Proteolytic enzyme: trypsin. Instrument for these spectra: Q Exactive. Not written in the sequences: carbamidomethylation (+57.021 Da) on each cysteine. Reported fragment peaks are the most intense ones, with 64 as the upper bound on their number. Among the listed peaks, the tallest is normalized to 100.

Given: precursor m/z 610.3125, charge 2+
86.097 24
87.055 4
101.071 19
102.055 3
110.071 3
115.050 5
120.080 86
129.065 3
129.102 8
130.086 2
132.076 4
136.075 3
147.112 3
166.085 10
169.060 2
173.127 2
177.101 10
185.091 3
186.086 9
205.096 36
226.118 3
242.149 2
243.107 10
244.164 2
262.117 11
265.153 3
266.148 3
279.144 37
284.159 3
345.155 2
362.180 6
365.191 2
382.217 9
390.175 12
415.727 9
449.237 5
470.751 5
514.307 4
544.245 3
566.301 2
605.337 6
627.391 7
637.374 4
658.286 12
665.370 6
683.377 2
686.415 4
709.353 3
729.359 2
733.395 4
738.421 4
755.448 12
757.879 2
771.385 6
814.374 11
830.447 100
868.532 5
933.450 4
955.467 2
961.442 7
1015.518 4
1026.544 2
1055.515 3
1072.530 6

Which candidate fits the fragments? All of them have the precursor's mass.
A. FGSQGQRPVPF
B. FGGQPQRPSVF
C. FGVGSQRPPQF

Final answer: B, FGGQPQRPSVF.

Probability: 99%
What each peak is:
ion	m/z
y7	830.45
imm(F)	120.08
b2	205.10
imm(Q)	101.07
b4	390.18
b3	262.12
y1	166.09
int. GGQ	243.11
a2	177.10
int. GQ	186.09
int. PQR	382.22
y7^2+	415.73
int. PQRPSV	665.37
b7	771.39
y5	605.34
a4	362.18
y8-18^2+	470.75
y4	449.24
int. GG	115.05
int. GG-28	87.06
y9	1015.52
y6	733.40
int. QP	226.12
int. PS	185.09
y10-17	1055.52
y2	265.15
int. PSV-18	266.15
int. PSV	284.16
b9	955.47
int. PQRPS	566.30